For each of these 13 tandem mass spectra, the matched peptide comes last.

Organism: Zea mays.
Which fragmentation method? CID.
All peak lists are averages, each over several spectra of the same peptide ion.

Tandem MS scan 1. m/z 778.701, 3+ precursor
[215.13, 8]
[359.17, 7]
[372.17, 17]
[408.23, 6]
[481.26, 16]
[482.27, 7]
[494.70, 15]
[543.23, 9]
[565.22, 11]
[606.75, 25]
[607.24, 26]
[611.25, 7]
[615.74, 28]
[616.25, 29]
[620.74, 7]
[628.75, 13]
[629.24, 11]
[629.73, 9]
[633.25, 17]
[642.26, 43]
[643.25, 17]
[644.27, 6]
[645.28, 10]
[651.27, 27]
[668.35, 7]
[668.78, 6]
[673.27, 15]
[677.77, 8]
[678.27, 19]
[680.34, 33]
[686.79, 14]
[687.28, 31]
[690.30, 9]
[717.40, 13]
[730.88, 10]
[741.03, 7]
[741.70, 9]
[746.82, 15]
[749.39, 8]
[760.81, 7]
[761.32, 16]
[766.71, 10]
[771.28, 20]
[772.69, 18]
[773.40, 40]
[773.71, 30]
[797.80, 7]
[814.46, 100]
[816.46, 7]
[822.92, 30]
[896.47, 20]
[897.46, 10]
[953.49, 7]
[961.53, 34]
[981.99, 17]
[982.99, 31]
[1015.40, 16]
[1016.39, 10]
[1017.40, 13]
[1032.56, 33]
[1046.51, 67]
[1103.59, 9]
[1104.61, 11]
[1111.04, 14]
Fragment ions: y7 (717.40), y8 (814.46), y9 (961.53), y9(2+) (481.26), y10 (1032.56), y11 (1103.59), b5 (611.25), b6 (771.28), b8 (1015.40), b10(2+) (616.25), b12(2+) (687.28), b13(2+) (760.81), y15-H2O(2+) (773.40), b10-H2O(2+) (607.24), b11-NH3(2+) (643.25), b12-H2O(2+) (678.27), parent-H2O(3+) (772.69), b8 iso1 (1016.39), b8 iso2 (1017.40), y11 iso1 (1104.61)
Call: EVNHMC[Carbamidomethyl]PFN[Deamidated]TAAFPDSLAIAK, 0.90
Bond coverage: 8 of 20

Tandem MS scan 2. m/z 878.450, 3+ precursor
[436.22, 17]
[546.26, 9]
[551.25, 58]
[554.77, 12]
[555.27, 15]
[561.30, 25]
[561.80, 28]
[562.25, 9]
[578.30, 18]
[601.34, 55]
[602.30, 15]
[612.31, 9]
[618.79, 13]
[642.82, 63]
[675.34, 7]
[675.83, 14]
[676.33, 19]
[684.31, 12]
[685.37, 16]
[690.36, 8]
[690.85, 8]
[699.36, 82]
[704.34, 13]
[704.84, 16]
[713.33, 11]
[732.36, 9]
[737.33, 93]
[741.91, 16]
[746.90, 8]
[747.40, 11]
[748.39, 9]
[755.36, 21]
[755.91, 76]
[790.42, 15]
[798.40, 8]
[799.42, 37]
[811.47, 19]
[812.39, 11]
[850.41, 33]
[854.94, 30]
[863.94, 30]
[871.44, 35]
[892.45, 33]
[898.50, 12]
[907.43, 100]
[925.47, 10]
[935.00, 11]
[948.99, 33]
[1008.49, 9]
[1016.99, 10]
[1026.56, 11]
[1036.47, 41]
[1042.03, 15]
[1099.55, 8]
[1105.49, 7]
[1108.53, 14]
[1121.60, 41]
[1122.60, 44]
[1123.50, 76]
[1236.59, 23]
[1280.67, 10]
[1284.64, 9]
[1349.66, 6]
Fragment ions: y3 (436.22), y4 (551.25), y5 (737.33), y6 (850.41), y7 (907.43), y8 (1036.47), y9 (1123.50), y9(2+) (562.25), y10 (1236.59), y10(2+) (618.79), y11 (1349.66), y11(2+) (675.34), y17(2+) (1016.99), b5 (601.34), b7 (811.47), b8 (898.50), b9 (1026.56), b10(2+) (578.30), b11 (1284.64), b11(2+) (642.82), b12(2+) (699.36), b13(2+) (755.91), b14(2+) (799.42), b15(2+) (863.94), b16(2+) (892.45), b17(2+) (948.99), b18(2+) (1042.03), b19(2+) (1099.55), y9-H2O (1105.49), y19-NH3(2+) (1108.53), b12-H2O(2+) (690.36), b12-NH3(2+) (690.85), b13-H2O(2+) (746.90), b13-NH3(2+) (747.40), b14-H2O(2+) (790.42), b15-H2O(2+) (854.94), internal PLSQE (555.27), internal PLSQEE (684.31)
Call: FRPSIPLSQEELLSEGLWDFNR, 0.99
Bond coverage: 14 of 21

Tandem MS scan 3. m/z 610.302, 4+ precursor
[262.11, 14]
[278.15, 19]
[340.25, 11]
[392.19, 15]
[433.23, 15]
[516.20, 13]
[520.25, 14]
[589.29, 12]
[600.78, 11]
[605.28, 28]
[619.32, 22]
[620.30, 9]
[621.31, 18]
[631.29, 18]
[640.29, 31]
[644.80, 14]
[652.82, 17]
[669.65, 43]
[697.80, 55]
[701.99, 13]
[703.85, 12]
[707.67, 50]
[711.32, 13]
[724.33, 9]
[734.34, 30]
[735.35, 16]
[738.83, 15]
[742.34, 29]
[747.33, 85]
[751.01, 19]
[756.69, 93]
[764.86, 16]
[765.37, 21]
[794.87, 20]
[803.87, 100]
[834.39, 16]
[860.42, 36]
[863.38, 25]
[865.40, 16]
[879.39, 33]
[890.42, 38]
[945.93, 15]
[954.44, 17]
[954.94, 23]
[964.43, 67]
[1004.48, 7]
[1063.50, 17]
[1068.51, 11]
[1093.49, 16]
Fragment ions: y2 (278.15), y3 (392.19), y4 (520.25), y5 (619.32), y6 (734.34), y7 (863.38), y8 (964.43), y9 (1063.50), y10(2+) (600.78), y13(2+) (764.86), y15(2+) (890.42), y16(2+) (954.44), y17(3+) (669.65), y18(3+) (707.67), y19(3+) (756.69), y16-NH3(2+) (945.93), y6 iso1 (735.35), y13(2+) iso1 (765.37), y16(2+) iso1 (954.94)
Call: GLFNVQNHQLSHVTEDVQNMK, 0.99
Bond coverage: 15 of 20

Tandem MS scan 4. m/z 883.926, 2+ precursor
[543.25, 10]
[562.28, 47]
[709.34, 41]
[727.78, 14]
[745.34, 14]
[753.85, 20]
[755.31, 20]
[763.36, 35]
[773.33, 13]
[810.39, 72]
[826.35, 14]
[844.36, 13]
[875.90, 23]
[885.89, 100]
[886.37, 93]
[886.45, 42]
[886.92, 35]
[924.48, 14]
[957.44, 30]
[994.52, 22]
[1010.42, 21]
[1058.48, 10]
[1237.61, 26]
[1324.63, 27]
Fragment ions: y6 (562.28), y7 (709.34), y8 (810.39), y10 (994.52), y13 (1237.61), y14 (1324.63), b8 (773.33), b9 (844.36), b10 (957.44), b11 (1058.48), y16-H2O(2+) (753.85), b8-H2O (755.31), b9-H2O (826.35), a8 (745.34)
Call: EIEASGGEAITFGGDVSK, 0.90
Bond coverage: 7 of 17

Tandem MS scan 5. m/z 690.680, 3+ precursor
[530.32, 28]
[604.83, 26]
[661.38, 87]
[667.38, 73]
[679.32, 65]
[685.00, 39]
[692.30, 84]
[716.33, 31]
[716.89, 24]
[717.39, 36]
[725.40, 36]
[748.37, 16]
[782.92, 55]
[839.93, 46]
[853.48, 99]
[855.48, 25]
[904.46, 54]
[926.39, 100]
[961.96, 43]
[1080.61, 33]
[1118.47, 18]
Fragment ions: y6 (530.32), y7 (667.38), y9 (853.48), y11 (1080.61), y12(2+) (604.83), y13(2+) (661.38), y14(2+) (725.40), y15(2+) (782.92), y16(2+) (839.93), y17(2+) (904.46), y18(2+) (961.96), b9 (1118.47), y14-NH3(2+) (716.89), parent-NH3(3+) (685.00), y14-NH3(2+) iso1 (717.39)
Call: FDENDQLQQVSVHALAAGK, 0.99
Bond coverage: 12 of 18

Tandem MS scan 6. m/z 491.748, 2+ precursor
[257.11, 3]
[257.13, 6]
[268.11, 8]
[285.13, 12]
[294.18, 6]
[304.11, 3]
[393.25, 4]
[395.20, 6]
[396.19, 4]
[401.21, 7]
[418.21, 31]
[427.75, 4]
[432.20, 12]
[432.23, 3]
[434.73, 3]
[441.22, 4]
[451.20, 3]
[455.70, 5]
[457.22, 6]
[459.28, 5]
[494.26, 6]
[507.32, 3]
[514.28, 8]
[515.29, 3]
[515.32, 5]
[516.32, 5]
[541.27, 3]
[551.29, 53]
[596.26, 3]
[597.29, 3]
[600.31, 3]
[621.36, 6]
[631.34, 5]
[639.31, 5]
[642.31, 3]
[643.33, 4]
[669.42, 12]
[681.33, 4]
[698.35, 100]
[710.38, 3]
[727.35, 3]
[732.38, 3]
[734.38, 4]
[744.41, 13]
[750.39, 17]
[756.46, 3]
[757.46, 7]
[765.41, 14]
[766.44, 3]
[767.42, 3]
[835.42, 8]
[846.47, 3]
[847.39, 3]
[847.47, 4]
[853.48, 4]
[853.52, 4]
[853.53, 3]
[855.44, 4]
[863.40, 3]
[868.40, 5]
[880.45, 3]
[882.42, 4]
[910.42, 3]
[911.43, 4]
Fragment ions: y3 (395.20), y4 (494.26), y5 (551.29), y6 (698.35), y7 (835.42), y7(2+) (418.21), b2 (285.13), b3 (432.20), y6-NH3 (681.33), a2 (257.13), internal HFGV (441.22)
Call: FHFGVGYR, 0.99
Bond coverage: 5 of 7

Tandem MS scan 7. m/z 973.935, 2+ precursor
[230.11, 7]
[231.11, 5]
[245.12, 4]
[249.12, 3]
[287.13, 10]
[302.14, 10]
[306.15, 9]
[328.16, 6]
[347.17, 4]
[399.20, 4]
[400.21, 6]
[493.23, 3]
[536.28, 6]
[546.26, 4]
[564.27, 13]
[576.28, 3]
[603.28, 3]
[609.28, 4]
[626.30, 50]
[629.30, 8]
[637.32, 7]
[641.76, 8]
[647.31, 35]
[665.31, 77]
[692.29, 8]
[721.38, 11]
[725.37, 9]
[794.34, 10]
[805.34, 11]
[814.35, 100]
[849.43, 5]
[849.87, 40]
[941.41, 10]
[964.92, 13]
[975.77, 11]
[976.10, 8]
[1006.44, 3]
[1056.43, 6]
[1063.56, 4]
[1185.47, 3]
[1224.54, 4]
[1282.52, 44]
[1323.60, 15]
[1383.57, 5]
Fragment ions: y2 (306.15), y6 (794.34), y7 (941.41), y8 (1056.43), y9 (1185.47), y10(2+) (641.76), y11 (1383.57), y11(2+) (692.29), y13(2+) (814.35), y14(2+) (849.87), b2 (249.12), b5 (564.27), b6 (665.31), b9 (1006.44), y13-H2O(2+) (805.34), b2-H2O (231.11), b3-H2O (302.14), b4-H2O (399.20), b5-H2O (546.26), b6-H2O (647.31), a5 (536.28), a6 (637.32), parent-H2O(2+) (964.92), internal PF (245.12)
Call: FTAPFTPEDFEPFDMR, 0.99
Bond coverage: 9 of 15
Source protein: Deoxymugineic acid synthase 1 (DMAS1, B4F9A4)
Protein positions: 122-137

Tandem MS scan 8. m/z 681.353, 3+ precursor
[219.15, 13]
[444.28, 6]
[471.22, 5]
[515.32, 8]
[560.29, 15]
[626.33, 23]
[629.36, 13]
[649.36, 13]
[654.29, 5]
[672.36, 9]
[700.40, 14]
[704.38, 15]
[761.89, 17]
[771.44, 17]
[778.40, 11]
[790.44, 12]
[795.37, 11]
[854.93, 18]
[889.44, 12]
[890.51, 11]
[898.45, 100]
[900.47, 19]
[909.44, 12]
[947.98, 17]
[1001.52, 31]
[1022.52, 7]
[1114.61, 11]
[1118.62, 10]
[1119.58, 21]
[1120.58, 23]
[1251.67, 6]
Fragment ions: y4 (444.28), y5 (515.32), y6 (629.36), y7 (700.40), y8 (771.44), y10 (1001.52), y11 (1114.61), y12 (1251.67), y12(2+) (626.33), y14(2+) (704.38), y15(2+) (761.89), y16(2+) (854.93), y17(2+) (898.45), y18(2+) (947.98), y17-H2O(2+) (889.44), a2 (219.15)
Call: FVSWDGVHLTEAANAVVAR, 0.99
Bond coverage: 13 of 18

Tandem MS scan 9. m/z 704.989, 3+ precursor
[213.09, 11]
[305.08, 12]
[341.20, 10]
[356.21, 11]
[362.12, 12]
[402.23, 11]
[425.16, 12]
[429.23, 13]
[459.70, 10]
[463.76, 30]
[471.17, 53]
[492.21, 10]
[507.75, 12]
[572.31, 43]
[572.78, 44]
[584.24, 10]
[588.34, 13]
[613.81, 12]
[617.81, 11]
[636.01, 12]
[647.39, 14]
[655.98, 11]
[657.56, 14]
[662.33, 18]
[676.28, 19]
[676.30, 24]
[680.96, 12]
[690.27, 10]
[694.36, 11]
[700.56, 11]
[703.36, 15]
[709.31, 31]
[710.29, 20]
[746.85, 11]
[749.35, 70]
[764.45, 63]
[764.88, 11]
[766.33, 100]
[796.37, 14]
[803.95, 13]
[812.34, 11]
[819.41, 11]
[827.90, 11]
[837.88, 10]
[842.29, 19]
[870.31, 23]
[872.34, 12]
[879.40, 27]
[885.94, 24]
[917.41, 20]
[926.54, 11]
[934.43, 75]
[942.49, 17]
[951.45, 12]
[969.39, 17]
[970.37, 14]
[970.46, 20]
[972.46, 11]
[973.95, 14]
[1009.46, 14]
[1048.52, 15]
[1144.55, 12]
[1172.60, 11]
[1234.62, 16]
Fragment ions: y3 (402.23), y5 (662.33), y6 (749.35), y8 (934.43), y10 (1144.55), y10(2+) (572.78), b7 (870.31), b8 (969.39), y8-NH3 (917.41), y11-NH3(2+) (613.81), internal SLEV (429.23)
Call: GC[Carbamidomethyl]C[Carbamidomethyl]YSLEVPLGQSEMLNR, 0.90
Bond coverage: 6 of 17

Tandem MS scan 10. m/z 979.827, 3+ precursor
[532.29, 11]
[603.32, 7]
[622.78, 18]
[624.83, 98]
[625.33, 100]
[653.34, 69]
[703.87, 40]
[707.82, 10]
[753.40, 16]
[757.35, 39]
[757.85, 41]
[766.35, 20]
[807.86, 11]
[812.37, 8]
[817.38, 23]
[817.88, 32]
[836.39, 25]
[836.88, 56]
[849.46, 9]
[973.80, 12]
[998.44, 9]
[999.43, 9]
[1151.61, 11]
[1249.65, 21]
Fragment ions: y4 (532.29), y5 (603.32), y11 (1151.61), y12(2+) (624.83), y13(2+) (653.34), y14(2+) (703.87), y15(2+) (753.40), b9 (812.37), b11 (998.44), parent-H2O(3+) (973.80), y12(2+) iso1 (625.33), b11 iso1 (999.43)
Call: GPADTEGALDAFVSTVTGPPGPSPIALM[Oxidation]PR, 0.90
Bond coverage: 9 of 29

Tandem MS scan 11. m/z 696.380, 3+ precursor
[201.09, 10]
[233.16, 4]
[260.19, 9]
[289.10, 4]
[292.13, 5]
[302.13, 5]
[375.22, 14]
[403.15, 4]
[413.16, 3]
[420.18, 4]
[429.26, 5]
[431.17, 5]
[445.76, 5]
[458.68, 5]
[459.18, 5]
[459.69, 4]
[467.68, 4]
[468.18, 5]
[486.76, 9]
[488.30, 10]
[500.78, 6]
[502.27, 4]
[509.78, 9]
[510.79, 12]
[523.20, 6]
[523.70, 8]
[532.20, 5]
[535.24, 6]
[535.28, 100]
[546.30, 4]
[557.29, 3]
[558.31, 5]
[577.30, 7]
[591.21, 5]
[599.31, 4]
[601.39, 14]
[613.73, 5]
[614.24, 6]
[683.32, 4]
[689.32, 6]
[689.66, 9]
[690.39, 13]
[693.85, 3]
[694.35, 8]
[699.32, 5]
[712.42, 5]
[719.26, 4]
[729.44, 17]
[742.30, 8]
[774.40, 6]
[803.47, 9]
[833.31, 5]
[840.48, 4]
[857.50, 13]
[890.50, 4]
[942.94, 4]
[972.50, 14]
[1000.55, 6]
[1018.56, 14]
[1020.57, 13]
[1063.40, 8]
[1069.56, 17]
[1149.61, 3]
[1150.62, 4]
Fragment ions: y5 (546.30), y9 (972.50), y9(2+) (486.76), y10 (1069.56), y10(2+) (535.28), y11(2+) (599.31), b6 (577.30), b7 (690.39), b8 (803.47), b9 (890.50), b9(2+) (445.76), b10 (1018.56), b10(2+) (509.78), b11(2+) (558.31), b10-H2O (1000.55), b10-H2O(2+) (500.78)
Call: GPTHLAILSQPPDTINGSIR, 0.90
Bond coverage: 7 of 19
Source protein: Phosphoenolpyruvate carboxylase 1 (PEP1, P04711)
Protein positions: 650-669

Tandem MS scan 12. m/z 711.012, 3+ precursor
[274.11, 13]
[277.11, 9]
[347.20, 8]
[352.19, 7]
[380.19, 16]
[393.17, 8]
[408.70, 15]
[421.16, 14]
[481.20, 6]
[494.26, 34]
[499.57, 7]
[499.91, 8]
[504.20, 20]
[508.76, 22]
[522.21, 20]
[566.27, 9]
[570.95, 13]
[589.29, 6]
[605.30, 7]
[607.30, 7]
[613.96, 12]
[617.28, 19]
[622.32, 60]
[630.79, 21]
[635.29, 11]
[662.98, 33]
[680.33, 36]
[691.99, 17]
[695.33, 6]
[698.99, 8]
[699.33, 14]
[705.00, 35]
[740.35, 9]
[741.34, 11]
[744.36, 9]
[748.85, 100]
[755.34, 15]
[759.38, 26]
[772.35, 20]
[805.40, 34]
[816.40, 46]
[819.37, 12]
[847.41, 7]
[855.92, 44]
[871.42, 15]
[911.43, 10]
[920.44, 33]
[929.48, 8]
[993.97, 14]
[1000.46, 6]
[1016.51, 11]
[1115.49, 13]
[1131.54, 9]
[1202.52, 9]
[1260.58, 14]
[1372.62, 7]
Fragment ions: y3 (347.20), y4 (494.26), y5 (622.32), y6 (759.38), y6(2+) (380.19), y7 (816.40), y7(2+) (408.70), y8 (929.48), y9 (1016.51), y9(2+) (508.76), y10 (1131.54), y10(2+) (566.27), y11 (1260.58), y11(2+) (630.79), y12(2+) (680.33), y13(2+) (748.85), y14(2+) (805.40), y15(2+) (855.92), y16(2+) (920.44), y16(3+) (613.96), y17(2+) (993.97), y17(3+) (662.98), y18(3+) (691.99), b4 (421.16), b5 (522.21), b6 (635.29), b7 (772.35), b8 (871.42), b9 (1000.46), b10 (1115.49), b11 (1202.52), b13 (1372.62), b14(2+) (755.34), b15(2+) (819.37), y5-NH3 (605.30), y13-NH3(2+) (740.35), y15-NH3(2+) (847.41), y16-H2O(2+) (911.43), b3-H2O (274.11), b5-H2O (504.20), b6-H2O (617.28), a4 (393.17), a6 (607.30), a7 (744.36), parent-H2O(3+) (705.00), internal FE (277.11), internal TIH (352.19), internal HVED (481.20)
Call: GSFETIHVEDSLGHQFATR, 0.99
Bond coverage: 16 of 18
Source protein: Small ribosomal subunit protein eS4 (RPS4, O22424)
Protein positions: 203-221

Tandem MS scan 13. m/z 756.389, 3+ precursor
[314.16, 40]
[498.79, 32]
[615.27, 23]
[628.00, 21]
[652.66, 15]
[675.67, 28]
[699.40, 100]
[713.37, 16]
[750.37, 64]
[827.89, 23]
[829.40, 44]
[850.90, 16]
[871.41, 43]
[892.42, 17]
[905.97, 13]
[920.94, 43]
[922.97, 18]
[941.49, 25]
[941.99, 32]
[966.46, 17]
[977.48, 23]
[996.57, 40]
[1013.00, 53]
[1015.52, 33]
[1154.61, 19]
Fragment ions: y5 (615.27), y7 (829.40), y8 (966.46), y14(2+) (827.89), y15(2+) (871.41), y16(2+) (920.94), y17(2+) (977.48), y18(2+) (1013.00), y18(3+) (675.67), y19(3+) (713.37), b3 (314.16), b11 (1154.61), parent-H2O(3+) (750.37)
Call: EIAIVSHSGFLFHTLSMYSK, 0.90
Bond coverage: 10 of 19